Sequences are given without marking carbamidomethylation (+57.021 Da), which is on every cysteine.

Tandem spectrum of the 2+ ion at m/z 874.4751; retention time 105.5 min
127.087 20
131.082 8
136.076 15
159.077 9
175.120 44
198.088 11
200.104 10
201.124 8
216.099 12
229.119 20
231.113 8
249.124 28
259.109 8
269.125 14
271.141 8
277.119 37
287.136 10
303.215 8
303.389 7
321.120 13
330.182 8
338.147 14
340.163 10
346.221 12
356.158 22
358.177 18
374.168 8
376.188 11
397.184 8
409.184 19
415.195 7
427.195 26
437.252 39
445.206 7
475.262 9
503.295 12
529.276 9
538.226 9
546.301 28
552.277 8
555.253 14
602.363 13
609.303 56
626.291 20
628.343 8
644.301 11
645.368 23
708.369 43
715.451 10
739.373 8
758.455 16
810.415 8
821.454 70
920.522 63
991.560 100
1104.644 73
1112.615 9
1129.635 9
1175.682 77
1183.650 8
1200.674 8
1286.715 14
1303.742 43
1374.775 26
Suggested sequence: SAGGTAQALAVLVGDYVR - 99%
PTMs: none
Calculated monoisotopic mass: 1746.9264 Da
Precursor mass error: +5.3 ppm
Cleavages seen: 14 of 17
From protein: DNA polymerase II large subunit (polC, Q6M191)
Residues: 149-166
Species: Methanococcus maripaludis
Neutral mass: 1746.936 Da
Residues whose order the peaks leave open: S1-A2, G4-T5, Y16-V17
Ion assignments:
127.087 20 none
131.082 8 a2
136.076 15 Y immonium
159.077 9 b2
175.120 44 y1
198.088 11 b3-H2O
200.104 10 internal-AQ
201.124 8 none
216.099 12 b3
229.119 20 none
231.113 8 none
249.124 28 none
259.109 8 none
269.125 14 none
271.141 8 internal-AQA
277.119 37 none
287.136 10 internal-AGGT
303.215 8 none
303.389 7 none
321.120 13 none
330.182 8 none
338.147 14 none
340.163 10 none
346.221 12 none
356.158 22 b5-H2O
358.177 18 none
374.168 8 b5
376.188 11 none
397.184 8 none
409.184 19 none
415.195 7 none
427.195 26 b6-H2O
437.252 39 y3
445.206 7 b6
475.262 9 none
503.295 12 none
529.276 9 none
538.226 9 none
546.301 28 none
552.277 8 y4
555.253 14 b7-H2O
602.363 13 none
609.303 56 y5
626.291 20 b8-H2O
628.343 8 none
644.301 11 b8
645.368 23 none
708.369 43 y6
715.451 10 none
739.373 8 b9-H2O
758.455 16 none
810.415 8 b10-H2O
821.454 70 y7
920.522 63 y8
991.560 100 y9
1104.644 73 y10
1112.615 9 none
1129.635 9 none
1175.682 77 y11
1183.650 8 none
1200.674 8 none
1286.715 14 y12-NH3
1303.742 43 y12
1374.775 26 y13

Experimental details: Organism of origin: Methanococcus maripaludis. Cell pellets lysed in urea/thiourea, reduced with DTT, alkylated with iodoacetamide, trypsin digested, ZipTip C18 desalted; nanoLC on Acclaim PepMap C18 with label-free DDA on a Q Exactive HF via NanoMate. Sample conditions: strain: JJ (DSM 2067); genome: CP026606; material: cells; medium: McSe medium. Enzyme: trypsin. The data were collected using HCD fragmentation.